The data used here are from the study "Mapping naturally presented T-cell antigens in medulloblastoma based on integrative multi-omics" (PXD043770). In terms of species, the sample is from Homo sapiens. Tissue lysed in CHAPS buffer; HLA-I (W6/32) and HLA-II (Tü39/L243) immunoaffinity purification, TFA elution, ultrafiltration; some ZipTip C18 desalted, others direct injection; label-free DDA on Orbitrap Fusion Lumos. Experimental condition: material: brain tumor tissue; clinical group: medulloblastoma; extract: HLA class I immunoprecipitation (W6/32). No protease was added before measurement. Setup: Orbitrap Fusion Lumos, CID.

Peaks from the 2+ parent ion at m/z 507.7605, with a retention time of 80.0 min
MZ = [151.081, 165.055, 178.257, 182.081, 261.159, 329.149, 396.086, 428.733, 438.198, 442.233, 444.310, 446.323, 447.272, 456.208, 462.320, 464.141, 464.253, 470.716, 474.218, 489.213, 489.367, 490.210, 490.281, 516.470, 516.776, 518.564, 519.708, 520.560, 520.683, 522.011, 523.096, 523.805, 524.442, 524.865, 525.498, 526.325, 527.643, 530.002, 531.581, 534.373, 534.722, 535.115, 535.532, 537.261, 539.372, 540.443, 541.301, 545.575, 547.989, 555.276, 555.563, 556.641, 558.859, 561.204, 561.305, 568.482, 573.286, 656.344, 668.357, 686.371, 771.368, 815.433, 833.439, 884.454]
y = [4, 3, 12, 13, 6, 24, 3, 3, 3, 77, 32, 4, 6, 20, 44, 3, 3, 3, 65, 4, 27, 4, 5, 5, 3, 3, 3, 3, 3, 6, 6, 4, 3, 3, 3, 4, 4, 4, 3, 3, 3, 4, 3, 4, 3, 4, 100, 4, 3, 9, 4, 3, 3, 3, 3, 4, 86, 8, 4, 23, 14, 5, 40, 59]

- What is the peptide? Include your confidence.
  ASDSIVLFY
How sure: 99%
Not ruled out: none close

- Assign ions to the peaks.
  182.081 -> y1, 261.159 -> int(LF), 329.149 -> y2, 442.233 -> y3, 456.208 -> b5-H2O, 474.218 -> b5, 541.301 -> y4, 555.276 -> b6-H2O, 573.286 -> b6, 668.357 -> b7-H2O, 686.371 -> b7, 815.433 -> b8-H2O, 833.439 -> b8

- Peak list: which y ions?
  y1, y2, y3 and y4.